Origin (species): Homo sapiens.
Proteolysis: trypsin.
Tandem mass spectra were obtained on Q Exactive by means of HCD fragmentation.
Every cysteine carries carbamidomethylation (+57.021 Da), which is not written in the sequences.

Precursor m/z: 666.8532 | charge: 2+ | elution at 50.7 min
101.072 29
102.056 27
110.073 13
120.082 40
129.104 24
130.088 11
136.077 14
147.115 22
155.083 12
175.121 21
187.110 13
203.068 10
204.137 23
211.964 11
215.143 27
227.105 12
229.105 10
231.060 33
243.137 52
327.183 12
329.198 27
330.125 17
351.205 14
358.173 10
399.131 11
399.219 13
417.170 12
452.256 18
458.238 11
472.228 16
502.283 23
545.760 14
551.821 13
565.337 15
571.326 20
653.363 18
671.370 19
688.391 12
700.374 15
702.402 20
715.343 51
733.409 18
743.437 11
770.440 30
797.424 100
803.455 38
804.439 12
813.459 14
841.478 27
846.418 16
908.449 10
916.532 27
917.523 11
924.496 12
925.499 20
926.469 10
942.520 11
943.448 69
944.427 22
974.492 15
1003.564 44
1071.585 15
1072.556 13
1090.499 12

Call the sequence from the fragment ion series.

The precursor at m/z 666.8532, charge 2+, has a neutral mass of 1331.692 Da.

y series, read from the C-terminus, starting from water plus a proton (19.018):
y1 147.115: +128.097 = K
y2 204.137: +57.022 = G
y3 351.205: +147.068 = F
y4 452.256: +101.051 = T
y5 565.337: +113.081 = L/I
y6 702.402: +137.065 = H
y7 803.455: +101.053 = T
y8 916.532: +113.077 = L/I
y9 1003.564: +87.032 = S
From the last y ion to the intact peptide (MH+): 329.14 = an unresolved gap

We read the b series from the N-terminus, starting from a proton (1.007):
b2 231.060: +230.053 = tentatively D + D
b3 330.125: +99.065 = V
b4 417.170: +87.045 = S

From these steps alone: {230.053}VSLTHLTFGK. L is written for L/I.

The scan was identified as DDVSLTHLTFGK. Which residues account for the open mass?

The gap of 230.053 is DD, calculated 230.054.
Total: 1331.672 Da calculated, 1331.692 Da from the precursor.

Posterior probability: 0.99
Annotation:
110.07 imm H
120.08 imm F
129.10 y1-18
130.09 y1-17
147.12 y1
187.11 y2-17
203.07 a2
204.14 y2
231.06 b2
330.13 b3
351.21 y3
417.17 b4
452.26 y4
502.28 y9^2+
551.82 y10^2+
565.34 y5
702.40 y6
803.46 y7
916.53 y8
1003.56 y9